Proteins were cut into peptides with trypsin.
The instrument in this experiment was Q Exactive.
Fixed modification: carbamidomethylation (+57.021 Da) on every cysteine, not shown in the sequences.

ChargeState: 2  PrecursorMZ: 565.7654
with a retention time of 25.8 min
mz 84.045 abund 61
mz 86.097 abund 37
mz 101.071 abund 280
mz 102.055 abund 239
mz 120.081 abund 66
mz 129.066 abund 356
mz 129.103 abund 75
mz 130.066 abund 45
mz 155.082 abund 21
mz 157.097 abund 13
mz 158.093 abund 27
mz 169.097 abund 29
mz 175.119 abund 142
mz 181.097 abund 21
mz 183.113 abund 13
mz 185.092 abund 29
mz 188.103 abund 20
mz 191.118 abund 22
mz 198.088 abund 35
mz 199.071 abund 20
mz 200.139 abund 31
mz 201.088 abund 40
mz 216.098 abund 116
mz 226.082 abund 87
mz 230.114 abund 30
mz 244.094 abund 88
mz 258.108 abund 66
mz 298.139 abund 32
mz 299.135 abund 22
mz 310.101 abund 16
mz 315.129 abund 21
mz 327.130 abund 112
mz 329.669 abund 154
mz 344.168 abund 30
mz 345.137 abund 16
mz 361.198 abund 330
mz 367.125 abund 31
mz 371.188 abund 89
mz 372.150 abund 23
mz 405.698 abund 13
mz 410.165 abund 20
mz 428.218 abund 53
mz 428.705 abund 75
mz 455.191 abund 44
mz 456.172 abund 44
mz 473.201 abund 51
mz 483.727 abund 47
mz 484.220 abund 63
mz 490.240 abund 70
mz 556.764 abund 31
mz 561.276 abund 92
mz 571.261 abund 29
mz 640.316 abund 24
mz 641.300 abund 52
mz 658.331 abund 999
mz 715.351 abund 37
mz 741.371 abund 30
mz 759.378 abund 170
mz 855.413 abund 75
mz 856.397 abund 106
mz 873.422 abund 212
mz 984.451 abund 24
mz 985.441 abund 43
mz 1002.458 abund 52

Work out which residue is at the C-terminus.
It is arginine (R).

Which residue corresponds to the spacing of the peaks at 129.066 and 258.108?
The gap comes to 129.042. The residue that fits is glutamate (E), residue mass 129.043.

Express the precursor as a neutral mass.
Subtract 1.00728 from the m/z and multiply the result by 2: 1129.516 Da.

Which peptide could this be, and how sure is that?
GAENTPAEWR
Estimated probability: 0.99

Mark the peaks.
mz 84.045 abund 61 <E-18 immonium>
mz 86.097 abund 37 <unassigned>
mz 101.071 abund 280 <a2>
mz 102.055 abund 239 <E immonium>
mz 120.081 abund 66 <unassigned>
mz 129.066 abund 356 <b2>
mz 129.103 abund 75 <unassigned>
mz 130.066 abund 45 <unassigned>
mz 155.082 abund 21 <unassigned>
mz 157.097 abund 13 <unassigned>
mz 158.093 abund 27 <y1-17>
mz 169.097 abund 29 <PA internal>
mz 175.119 abund 142 <y1>
mz 181.097 abund 21 <unassigned>
mz 183.113 abund 13 <unassigned>
mz 185.092 abund 29 <unassigned>
mz 188.103 abund 20 <NT-28 internal>
mz 191.118 abund 22 <unassigned>
mz 198.088 abund 35 <NT-18 internal>
mz 199.071 abund 20 <unassigned>
mz 200.139 abund 31 <unassigned>
mz 201.088 abund 40 <AE internal>
mz 216.098 abund 116 <NT internal>
mz 226.082 abund 87 <EN-18 internal>
mz 230.114 abund 30 <a3>
mz 244.094 abund 88 <EN internal>
mz 258.108 abund 66 <b3>
mz 298.139 abund 32 <PAE internal>
mz 299.135 abund 22 <unassigned>
mz 310.101 abund 16 <unassigned>
mz 315.129 abund 21 <AEN internal>
mz 327.130 abund 112 <unassigned>
mz 329.669 abund 154 <y5^2>
mz 344.168 abund 30 <y2-17>
mz 345.137 abund 16 <unassigned>
mz 361.198 abund 330 <y2>
mz 367.125 abund 31 <unassigned>
mz 371.188 abund 89 <y6-18^2>
mz 372.150 abund 23 <b4>
mz 405.698 abund 13 <unassigned>
mz 410.165 abund 20 <unassigned>
mz 428.218 abund 53 <unassigned>
mz 428.705 abund 75 <y7-17^2>
mz 455.191 abund 44 <b5-18>
mz 456.172 abund 44 <b5-17>
mz 473.201 abund 51 <b5>
mz 483.727 abund 47 <unassigned>
mz 484.220 abund 63 <PAEW internal>
mz 490.240 abund 70 <y3>
mz 556.764 abund 31 <parent-18^2>
mz 561.276 abund 92 <y4>
mz 571.261 abund 29 <unassigned>
mz 640.316 abund 24 <y5-18>
mz 641.300 abund 52 <unassigned>
mz 658.331 abund 999 <y5>
mz 715.351 abund 37 <unassigned>
mz 741.371 abund 30 <y6-18>
mz 759.378 abund 170 <y6>
mz 855.413 abund 75 <y7-18>
mz 856.397 abund 106 <y7-17>
mz 873.422 abund 212 <y7>
mz 984.451 abund 24 <y8-18>
mz 985.441 abund 43 <y8-17>
mz 1002.458 abund 52 <y8>

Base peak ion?
m/z 658.331: y5, the last 5 residues (PAEWR), charge 1+.